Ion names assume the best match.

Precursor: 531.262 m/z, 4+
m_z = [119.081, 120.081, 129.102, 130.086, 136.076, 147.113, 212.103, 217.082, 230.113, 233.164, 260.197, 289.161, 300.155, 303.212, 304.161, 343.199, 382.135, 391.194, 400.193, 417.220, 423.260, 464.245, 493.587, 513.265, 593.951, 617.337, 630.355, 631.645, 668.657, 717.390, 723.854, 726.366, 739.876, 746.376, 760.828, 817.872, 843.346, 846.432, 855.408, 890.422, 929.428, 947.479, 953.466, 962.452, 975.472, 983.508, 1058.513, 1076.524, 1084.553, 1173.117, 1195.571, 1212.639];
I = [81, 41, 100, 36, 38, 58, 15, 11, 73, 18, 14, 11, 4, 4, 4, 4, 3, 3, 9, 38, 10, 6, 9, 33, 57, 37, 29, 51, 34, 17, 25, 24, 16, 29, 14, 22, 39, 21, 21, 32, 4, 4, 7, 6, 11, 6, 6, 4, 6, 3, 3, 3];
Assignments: 147.113 = y1 | 260.197 = y2 | 423.260 = y3 | 726.366 = y6 | 855.408 = y7 | 983.508 = y8 | 1084.553 = y9 | 1212.639 = y10 | 739.876 = y12(2+) | 493.587 = y12(3+) | 890.422 = y15(2+) | 593.951 = y15(3+) | 631.645 = y16(3+) | 230.113 = b2 | 343.199 = b3 | 129.102 = y1-H2O | 130.086 = y1-NH3 | 212.103 = b2-H2O | 217.082 = int. ES | 300.155 = int. LGE | 382.135 = int. EDH | 136.076 = immonium Y
Putative peptide: TQLGEDHEKTKESSEYLK - firm
Modified residues: none
Molecular formula: C90H144N24O35
Monoisotopic mass: 2121.0226 Da
Explained intensity: 51%
Cleavages seen: 11 of 17
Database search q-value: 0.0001
Protein's organism: Homo sapiens
Precursor neutral mass: 2121.019 Da
Stretches of unproven order: T1-Q2, G4-D6, H7-E8, S13-E15

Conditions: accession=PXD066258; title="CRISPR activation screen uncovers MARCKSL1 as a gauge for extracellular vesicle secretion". Sample from Homo sapiens. Peptides were produced with trypsin as the protease. Fragmentation was carried out by HCD.